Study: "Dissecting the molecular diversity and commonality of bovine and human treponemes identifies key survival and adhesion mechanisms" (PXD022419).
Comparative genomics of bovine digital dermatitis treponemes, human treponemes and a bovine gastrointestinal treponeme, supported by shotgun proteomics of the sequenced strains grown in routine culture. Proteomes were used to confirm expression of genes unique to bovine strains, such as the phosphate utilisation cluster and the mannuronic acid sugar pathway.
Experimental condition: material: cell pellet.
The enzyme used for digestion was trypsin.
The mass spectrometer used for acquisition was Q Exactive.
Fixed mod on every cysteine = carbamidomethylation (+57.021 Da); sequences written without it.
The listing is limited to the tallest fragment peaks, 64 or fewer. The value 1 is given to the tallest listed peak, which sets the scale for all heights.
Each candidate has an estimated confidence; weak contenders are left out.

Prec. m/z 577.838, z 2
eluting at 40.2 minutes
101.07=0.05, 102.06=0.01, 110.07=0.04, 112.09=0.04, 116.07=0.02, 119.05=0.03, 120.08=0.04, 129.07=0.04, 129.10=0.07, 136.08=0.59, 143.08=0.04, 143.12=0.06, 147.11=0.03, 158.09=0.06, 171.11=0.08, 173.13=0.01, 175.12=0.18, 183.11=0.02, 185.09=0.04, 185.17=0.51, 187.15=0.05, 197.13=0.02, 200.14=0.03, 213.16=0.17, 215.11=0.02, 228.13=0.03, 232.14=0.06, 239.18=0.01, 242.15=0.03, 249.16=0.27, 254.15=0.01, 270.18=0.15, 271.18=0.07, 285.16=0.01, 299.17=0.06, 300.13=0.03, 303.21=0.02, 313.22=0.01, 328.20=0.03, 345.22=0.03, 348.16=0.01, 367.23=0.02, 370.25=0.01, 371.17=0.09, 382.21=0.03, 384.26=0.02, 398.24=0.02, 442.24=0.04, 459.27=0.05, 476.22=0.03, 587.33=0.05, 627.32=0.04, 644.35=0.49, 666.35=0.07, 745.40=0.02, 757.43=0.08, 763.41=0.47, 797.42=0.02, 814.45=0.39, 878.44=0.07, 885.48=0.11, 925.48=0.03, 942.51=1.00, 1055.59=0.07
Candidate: VLGAGLGQNIGR
Assignment confidence: very high
Other contenders: none
Chemical formula: C49H87N17O15
Calculated mass: 1153.6568 Da
Cleavages seen: 11 of 11
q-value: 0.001
Observed mass: 1153.661 Da
Termini: one end was not made by the enzyme
Order taken from the database: none
Labelled peaks: {"175.12": "y1 +R", "232.14": "y2 +G", "345.22": "y3 +I", "459.27": "y4 +N", "587.33": "y5 +Q", "644.35": "y6 +G", "757.43": "y7 +L", "814.45": "y8 +G", "885.48": "y9 +A", "942.51": "y10 +G", "1055.59": "y11 +L", "213.16": "b2 +VL", "270.18": "b3 +G", "398.24": "b5 +AG", "158.09": "y1-NH3", "215.11": "y2-NH3", "328.20": "y3-NH3", "442.24": "y4-NH3", "627.32": "y6-NH3", "797.42": "y8-NH3", "925.48": "y10-NH3", "185.17": "a2", "370.25": "a5", "129.07": "internal GA", "143.12": "internal LG-CO", "171.11": "internal LG", "200.14": "internal NI-CO", "228.13": "internal NI", "242.15": "internal LGA", "285.16": "internal NIG", "299.17": "internal LGQ", "300.13": "internal GQN", "101.07": "immonium Q", "112.09": "immonium R-NH3"}